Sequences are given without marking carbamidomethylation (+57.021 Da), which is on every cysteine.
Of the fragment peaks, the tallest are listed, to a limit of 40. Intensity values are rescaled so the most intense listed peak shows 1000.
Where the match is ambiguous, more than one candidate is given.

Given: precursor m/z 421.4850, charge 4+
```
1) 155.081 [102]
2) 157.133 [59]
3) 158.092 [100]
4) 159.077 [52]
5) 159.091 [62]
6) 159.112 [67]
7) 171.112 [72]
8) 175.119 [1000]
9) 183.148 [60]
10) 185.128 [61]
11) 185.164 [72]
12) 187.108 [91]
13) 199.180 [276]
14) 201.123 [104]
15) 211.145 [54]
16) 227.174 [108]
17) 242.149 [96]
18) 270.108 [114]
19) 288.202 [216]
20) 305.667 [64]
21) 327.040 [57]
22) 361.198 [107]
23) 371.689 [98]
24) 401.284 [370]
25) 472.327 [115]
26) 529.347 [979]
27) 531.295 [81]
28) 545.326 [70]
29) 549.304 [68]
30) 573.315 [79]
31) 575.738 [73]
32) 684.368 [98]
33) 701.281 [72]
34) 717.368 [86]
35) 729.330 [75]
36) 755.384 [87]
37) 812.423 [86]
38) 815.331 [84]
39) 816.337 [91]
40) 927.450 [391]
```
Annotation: 157.133 (AL-CO internal); 158.092 (y1-NH3); 171.112 (IG internal); 175.119 (y1); 185.128 (AL internal); 199.180 (a2); 227.174 (b2); 242.149 (IGA internal); 288.202 (y2); 401.284 (y3); 472.327 (y4); 529.347 (y5); 684.368 (b6); 812.423 (b8); 927.450 (b9)
Top candidate: LLDRGEAGDNIGALLR
Assignment confidence: 99%
Modified residues: none | Elemental formula: C71H123N23O24 | Mass error: -0.1 ppm | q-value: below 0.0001 | Taxon: Ruegeria pomeroyi | Observed mass: 1681.911 Da | Residues whose order the peaks leave open: D3-E6, A7-G8, N10-I11

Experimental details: Species in the dataset: Alteromonas macleodii and Ruegeria pomeroyi DSS-3. Recorded for this sample: strain: DSS-3; material: cells; medium: acetate. Digested with trypsin. Spectra from Orbitrap Fusion.